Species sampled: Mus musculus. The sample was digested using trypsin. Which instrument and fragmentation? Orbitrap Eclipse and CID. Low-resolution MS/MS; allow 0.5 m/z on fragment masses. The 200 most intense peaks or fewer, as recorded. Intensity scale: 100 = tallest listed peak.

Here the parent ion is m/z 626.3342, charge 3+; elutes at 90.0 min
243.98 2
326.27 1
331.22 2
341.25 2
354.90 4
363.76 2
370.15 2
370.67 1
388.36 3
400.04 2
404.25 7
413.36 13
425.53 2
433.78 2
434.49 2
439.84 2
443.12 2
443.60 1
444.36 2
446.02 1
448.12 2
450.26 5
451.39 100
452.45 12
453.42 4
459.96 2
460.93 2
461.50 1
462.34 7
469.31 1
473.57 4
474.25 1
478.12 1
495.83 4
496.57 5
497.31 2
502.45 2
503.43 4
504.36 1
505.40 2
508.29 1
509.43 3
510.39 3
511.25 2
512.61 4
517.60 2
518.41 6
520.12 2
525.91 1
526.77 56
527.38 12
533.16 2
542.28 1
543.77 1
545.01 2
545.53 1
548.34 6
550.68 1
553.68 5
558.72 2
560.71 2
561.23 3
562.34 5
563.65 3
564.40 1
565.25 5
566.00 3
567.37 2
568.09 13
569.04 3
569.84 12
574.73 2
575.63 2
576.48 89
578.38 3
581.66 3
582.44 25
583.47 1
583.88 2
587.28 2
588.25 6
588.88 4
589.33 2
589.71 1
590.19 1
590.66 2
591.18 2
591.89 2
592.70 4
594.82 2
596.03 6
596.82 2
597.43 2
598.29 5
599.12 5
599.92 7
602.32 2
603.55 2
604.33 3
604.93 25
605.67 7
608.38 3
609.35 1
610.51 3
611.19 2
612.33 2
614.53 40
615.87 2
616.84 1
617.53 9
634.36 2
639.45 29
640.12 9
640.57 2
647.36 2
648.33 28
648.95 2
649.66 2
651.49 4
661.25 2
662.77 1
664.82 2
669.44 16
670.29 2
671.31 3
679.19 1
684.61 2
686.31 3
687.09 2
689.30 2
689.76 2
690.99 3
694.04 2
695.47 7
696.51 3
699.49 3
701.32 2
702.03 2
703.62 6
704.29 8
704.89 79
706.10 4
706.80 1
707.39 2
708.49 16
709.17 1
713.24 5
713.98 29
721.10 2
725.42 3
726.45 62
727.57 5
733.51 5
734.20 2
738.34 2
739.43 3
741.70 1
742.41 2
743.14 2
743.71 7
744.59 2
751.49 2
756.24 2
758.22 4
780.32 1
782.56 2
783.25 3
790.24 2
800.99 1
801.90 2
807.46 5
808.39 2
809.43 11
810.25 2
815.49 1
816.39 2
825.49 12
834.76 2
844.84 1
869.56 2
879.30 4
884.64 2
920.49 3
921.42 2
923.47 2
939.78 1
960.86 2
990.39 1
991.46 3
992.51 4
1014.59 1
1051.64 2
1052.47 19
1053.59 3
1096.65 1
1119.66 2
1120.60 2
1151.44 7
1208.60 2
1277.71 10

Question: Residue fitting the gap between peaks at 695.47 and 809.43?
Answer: The spacing comes out at 113.96. That corresponds to asparagine (N), residue mass 114.04.

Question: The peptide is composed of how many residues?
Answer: Its length is 11 residues.

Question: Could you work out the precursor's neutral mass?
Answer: 1875.981 Da, found by subtracting 1.00728 from the m/z and multiplying the difference by 3.

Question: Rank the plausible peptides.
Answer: [TMTpro]-GWFNNEVGSMK[TMTpro], 0.99

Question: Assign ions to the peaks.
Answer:
413.36	y5(2+)
451.39	y1
452.45	y1 isotope
526.77	b6(2+)
548.34	b2
576.48	b7(2+)
582.44	y2
583.47	y2 isotope
604.93	b8(2+)
639.45	b9-H2O(2+)
648.33	b9(2+)
669.44	y3
670.29	y3 isotope
695.47	b3
696.51	b3 isotope
704.89	b10-H2O(2+)
708.49	y4-H2O
713.98	b10(2+)
726.45	y4
727.57	y4 isotope
809.43	b4
810.25	b4 isotope
825.49	y5
923.47	b5
1052.47	b6
1053.59	b6 isotope
1277.71	b9-H2O

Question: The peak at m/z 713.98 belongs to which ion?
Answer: mz=713.98; ion=b10(2+); description=the first 10 residues (GWFNNEVGSM), charge 2+

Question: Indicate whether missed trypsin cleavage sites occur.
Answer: No.

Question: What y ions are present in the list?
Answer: y1, y2, y3, y4 and y5.

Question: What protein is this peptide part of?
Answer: Beta-crystallin A1 (Cryba1, P02525), residues 135 to 145; it is shared, with other genes numbering 1.